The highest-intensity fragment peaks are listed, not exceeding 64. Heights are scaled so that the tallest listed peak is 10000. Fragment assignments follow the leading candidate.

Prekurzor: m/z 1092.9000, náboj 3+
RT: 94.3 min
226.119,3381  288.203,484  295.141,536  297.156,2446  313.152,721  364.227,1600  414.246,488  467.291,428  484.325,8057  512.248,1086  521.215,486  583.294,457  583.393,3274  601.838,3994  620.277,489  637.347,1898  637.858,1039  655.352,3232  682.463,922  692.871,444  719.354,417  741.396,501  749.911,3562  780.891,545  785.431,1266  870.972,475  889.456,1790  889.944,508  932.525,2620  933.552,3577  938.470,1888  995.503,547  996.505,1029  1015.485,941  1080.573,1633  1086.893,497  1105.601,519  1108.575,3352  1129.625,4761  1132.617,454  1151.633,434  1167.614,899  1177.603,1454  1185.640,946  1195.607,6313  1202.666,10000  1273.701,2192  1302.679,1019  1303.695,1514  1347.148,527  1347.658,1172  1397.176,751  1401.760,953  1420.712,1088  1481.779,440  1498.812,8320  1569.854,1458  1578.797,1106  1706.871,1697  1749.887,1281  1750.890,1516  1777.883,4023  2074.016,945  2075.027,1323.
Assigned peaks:
int PQ: 226.119
y2: 288.203
int SPQ-H2O: 295.141
int QAP: 297.156
int SPQ: 313.152
b4: 414.246
y8(2+): 467.291
y4: 484.325
int PQSAQ: 512.248
int PGDNH: 521.215
y5: 583.393
y11(2+): 601.838
int PGDNHV: 620.277
y12(2+): 637.347
b7: 655.352
y6: 682.463
y13-NH3(2+): 692.871
y14-NH3(2+): 741.396
y14(2+): 749.911
b17-H2O(2+): 780.891
y15(2+): 785.431
b19(2+): 889.456
b10: 938.470
b11: 995.503
b11+i: 996.505
prec-NH3(3+): 1086.893
y10: 1105.601
b12: 1108.575
a13: 1167.614
b13-H2O: 1177.603
y11-NH3: 1185.640
b13: 1195.607
y11: 1202.666
y12: 1273.701
b28(2+): 1347.148
b28(2+)+i: 1347.658
y13: 1401.760
b15: 1420.712
y14-NH3: 1481.779
y14: 1498.812
y15: 1569.854
b17: 1578.797
a19: 1749.887
a19+i: 1750.890
b19: 1777.883
b22: 2074.016
b22+i: 2075.027
Rank 1: RVASGPSPGEGISPQSAQAPQAPGDNHVVPVLR at M+1, 85%
PTMs: none
Molecular formula: C140H227N45O46
Share of listed intensity explained: 80%
Backbone bonds with an ion: 19 of 32
Precursor neutral mass: 3275.678 Da (M+1 peak)

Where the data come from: Organism of origin: Homo sapiens. Conditions of this sample: material: colon mucosa biopsy (sigmoid); clinical group: ulcerative colitis (non-inflamed tissue); method: nanoLC C18, Q Exactive Plus, positive DDA, label-free. Digest: trypsin. The fragments were produced by HCD.